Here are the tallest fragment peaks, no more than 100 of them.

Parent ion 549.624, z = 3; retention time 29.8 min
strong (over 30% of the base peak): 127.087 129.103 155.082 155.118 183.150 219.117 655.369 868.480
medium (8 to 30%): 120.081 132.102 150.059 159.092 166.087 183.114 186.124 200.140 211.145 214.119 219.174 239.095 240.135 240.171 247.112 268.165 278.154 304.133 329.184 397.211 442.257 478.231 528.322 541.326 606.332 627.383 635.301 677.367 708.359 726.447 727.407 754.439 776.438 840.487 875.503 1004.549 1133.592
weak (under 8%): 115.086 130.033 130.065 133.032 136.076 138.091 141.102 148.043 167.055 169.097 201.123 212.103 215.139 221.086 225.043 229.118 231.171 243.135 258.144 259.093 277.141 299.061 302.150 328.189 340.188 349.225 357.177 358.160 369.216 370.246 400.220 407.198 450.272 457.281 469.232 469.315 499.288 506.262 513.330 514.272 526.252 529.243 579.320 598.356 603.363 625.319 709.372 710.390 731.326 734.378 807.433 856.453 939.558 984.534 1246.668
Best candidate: M[Oxidation]VGPIEEVVAKAEKM, 99%
Molecular formula: C71H123N17O23S2 | Intensity explained: 32% | Bonds covered: 13 of 14 | Precursor neutral mass: 1645.850 Da | Cleavage: one end was not made by the enzyme | Stretches of unproven order: M1-V2
Assigned peaks: 150.059: y1, 183.114: b2-CH4SO, 219.117: a2, 240.135: b3-CH4SO, 247.112: b2, 268.165: int(GPI), 278.154: y2, 304.133: b3, 328.189: int(EVV), 329.184: int(KAE), 340.188: int(PIE), 358.160: int(EEV), 370.246: int(VAKA), 397.211: int(GPIE), 400.220: int(AKAE), 407.198: y3, 450.272: b5-CH4SO, 457.281: int(KAEK), 469.232: int(PIEE), 478.231: y4, 514.272: b5, 579.320: b6-CH4SO, 606.332: y5, 677.367: y6, 708.359: b7-CH4SO, 776.438: y7, 807.433: b8-CH4SO, 875.503: y8, 1004.549: y9, 1133.592: y10, 1246.668: y11

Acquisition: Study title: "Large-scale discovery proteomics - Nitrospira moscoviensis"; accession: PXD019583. The sample comes from Nitrospira moscoviensis. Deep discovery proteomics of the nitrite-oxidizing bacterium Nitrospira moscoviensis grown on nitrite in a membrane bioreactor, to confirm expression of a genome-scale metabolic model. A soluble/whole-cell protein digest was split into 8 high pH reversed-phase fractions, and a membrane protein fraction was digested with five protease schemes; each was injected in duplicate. Proteolysis: chymotrypsin. Recorded on Q Exactive.